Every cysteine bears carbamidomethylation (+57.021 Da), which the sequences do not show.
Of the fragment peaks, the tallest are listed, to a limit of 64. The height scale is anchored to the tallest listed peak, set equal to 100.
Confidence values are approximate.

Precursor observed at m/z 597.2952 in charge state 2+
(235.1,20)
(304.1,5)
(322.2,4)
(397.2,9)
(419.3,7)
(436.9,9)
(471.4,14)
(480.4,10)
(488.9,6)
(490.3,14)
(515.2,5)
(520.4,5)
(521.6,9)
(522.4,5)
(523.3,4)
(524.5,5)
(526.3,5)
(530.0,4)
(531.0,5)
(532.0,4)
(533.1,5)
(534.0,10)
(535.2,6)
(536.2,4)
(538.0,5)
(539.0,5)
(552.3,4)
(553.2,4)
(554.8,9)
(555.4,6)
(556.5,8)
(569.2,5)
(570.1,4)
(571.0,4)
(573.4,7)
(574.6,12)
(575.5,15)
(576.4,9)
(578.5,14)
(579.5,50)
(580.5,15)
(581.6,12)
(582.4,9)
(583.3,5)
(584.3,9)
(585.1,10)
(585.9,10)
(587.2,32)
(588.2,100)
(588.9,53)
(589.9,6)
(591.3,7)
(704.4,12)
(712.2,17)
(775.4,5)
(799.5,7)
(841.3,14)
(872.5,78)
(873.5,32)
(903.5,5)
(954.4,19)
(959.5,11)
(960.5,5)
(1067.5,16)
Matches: {"M(ox)SSPALTAGASGK": 0.99}
Mods: oxidation on M1
Calculated mass: 1192.5758 Da
Matched intensity: 41%
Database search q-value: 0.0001
Protein: NXPE family member 1 (NXPE1, Q8N323)
Organism: Homo sapiens
Order taken from the database: M1-S2, P4-A5, T7-A10, S11-K13
Identified fragments: 235.1 b_2+, 304.1 b_3-H2O+, 322.2 b_3+, 436.9 y_10++, 471.4 y_11-H2O++, 480.4 y_11++, 490.3 b_5+ or y_6+, 573.4 y_7-H2O+, 588.2 prec-H2O++, 591.3 y_7+, 704.4 y_8+, 872.5 y_10+, 873.5 y_10+ isotope, 903.5 b_10+, 959.5 y_11+, 960.5 y_11+ isotope

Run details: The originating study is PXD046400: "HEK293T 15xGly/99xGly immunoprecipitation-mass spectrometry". The biological source of the sample is Homo sapiens. Recorded for this sample: strain: HEK293T; material: cells; extract: anti-HA immunoprecipitate. Digestion: trypsin. Run on LTQ Orbitrap Elite, fragmented with CID. Low-resolution MS/MS; allow 0.5 m/z on fragment masses.